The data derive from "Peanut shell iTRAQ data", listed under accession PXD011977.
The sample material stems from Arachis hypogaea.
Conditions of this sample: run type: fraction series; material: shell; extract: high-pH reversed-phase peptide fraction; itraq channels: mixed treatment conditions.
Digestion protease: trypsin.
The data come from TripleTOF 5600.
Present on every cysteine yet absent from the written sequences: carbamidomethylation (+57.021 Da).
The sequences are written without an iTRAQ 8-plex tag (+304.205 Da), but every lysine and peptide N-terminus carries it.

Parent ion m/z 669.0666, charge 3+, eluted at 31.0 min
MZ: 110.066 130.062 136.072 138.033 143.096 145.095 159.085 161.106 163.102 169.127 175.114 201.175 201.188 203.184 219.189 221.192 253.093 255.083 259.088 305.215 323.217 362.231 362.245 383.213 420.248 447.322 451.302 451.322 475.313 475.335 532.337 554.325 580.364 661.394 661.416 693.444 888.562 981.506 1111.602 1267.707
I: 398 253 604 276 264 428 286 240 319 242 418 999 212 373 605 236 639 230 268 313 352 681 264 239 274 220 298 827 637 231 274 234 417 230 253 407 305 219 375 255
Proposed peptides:
#1 GLWLNNNPVLEK (99%)
Modifications: only the fixed ones; Molecular formula: C78[13C]14H149N23[15N]2O24; Calculated mass: 2004.1618 Da; Cleavages seen: 6 of 11; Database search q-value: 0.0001; Stretches of unproven order: L4-V9
Peak assignments:
| m/z | ion |
|---|---|
| 362.231 | b1 |
| 447.322 | a2 |
| 451.322 | y1 |
| 475.313 | b2 |
| 580.364 | y2 |
| 661.394 | b3 |
| 693.444 | y3 |